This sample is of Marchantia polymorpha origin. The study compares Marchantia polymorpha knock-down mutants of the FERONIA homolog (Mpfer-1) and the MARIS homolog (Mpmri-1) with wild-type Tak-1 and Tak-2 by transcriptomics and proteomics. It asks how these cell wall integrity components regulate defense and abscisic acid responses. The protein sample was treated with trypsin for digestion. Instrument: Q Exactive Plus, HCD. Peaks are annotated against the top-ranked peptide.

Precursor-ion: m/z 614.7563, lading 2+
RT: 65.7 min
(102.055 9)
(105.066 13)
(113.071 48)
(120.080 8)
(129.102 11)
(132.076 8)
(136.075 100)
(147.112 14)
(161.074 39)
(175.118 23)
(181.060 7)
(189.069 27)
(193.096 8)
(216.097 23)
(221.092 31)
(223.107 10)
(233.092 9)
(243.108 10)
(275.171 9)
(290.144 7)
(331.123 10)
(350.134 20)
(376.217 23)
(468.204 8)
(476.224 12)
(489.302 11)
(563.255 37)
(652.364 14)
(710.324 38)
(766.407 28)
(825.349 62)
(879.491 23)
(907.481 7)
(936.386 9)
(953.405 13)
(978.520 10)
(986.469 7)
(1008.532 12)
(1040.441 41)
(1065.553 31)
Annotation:
- y1, 175.12
- y2, 290.14
- y3, 476.22
- y4, 563.26
- y5, 710.32
- y6, 825.35
- y7, 953.41
- y8, 1040.44
- b2, 189.07
- y7-NH3, 936.39
- y7-H2O(2+), 468.20
- a2, 161.07
- int. SQD, 331.12
- imm. F, 120.08
Shortlist:
  GMSQDFSWDR | high
Bonds covered: 8 of 9
Observed mass: 1227.498 Da
Probable second peptide in the scan: YGELNYITGAK, 2+, precursor 614.81. Ions: y1 147.11, b2 221.09, y3 275.17, b3 350.13, y4 376.22, y5 489.30, y6 652.36, y7 766.41, y8 879.49, y9 1008.53, y10 1065.55